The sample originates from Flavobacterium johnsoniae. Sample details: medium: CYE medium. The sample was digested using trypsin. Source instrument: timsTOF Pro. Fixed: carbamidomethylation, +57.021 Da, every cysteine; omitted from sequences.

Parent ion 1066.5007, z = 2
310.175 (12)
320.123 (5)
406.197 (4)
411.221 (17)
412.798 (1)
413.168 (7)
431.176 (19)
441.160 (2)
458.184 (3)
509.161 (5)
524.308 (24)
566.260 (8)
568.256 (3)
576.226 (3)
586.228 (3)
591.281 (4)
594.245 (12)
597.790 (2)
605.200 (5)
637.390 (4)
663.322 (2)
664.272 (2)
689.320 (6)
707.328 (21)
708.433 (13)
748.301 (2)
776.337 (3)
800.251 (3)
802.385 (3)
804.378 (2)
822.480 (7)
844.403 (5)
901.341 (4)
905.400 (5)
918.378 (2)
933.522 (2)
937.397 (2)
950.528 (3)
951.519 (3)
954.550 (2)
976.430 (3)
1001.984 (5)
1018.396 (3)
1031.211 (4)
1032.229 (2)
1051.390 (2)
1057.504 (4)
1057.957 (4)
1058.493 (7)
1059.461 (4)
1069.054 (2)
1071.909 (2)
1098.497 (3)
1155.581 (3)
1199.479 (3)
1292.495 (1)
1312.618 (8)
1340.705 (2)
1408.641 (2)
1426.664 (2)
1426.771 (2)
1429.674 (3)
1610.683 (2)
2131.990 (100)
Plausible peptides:
1. AETEYLNDDMQNALLTYK (secure, 99%)
Intensity explained: 65%; Backbone bonds with an ion: 10 of 17; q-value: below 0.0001; Residues the ladder does not order: A1-E4, N7-M10, Y17-K18
Peak assignments: 310.175: y2 | 406.197: EYL internal | 411.221: y3 | 413.168: b4-H2O | 431.176: b4 | 524.308: y4 | 576.226: b5-H2O | 594.245: b5 | 637.390: y5 | 689.320: b6-H2O | 707.328: b6 | 708.433: y6 | 822.480: y7 | 918.378: b8-H2O | 933.522: y8-NH3 | 950.528: y8 | 1057.504: parent-H2O++ | 1292.495: b11-H2O | 1408.641: y12-NH3 | 2131.990: parent